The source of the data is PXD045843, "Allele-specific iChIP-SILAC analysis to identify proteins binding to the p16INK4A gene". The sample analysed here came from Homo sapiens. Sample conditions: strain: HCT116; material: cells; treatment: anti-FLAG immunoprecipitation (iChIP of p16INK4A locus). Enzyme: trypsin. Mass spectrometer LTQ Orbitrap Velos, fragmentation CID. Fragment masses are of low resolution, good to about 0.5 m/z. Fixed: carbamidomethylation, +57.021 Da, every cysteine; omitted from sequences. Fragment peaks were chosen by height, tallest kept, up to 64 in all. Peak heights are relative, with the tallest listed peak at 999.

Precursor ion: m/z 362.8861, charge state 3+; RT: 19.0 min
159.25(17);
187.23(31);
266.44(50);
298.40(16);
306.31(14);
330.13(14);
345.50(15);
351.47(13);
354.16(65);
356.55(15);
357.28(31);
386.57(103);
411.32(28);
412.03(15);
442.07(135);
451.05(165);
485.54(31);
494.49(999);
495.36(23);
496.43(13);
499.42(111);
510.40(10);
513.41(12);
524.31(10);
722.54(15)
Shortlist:
- VSELK[Label:13C(6)]EELK[Label:13C(6)]: 0.99
Modified residues: a heavy SILAC label on K5 and a heavy SILAC label on K9; Calculated mass: 1085.6371 Da; Error: -0.6 ppm; Bond coverage: 4 of 8; Protein match: Heterogeneous nuclear ribonucleoprotein U (HNRNPU, Q00839); Protein positions: 13-21; Measured neutral mass: 1085.636 Da; Order not shown by the fragments: L4-E7, L8-K9
Interpreted peaks:
- y2, 266.44
- y6++, 386.57
- y7++, 451.05
- y8++, 494.49
- b2, 187.23
- y7-H2O++, 442.07
- y8-H2O++, 485.54
- p-H2O+++, 357.28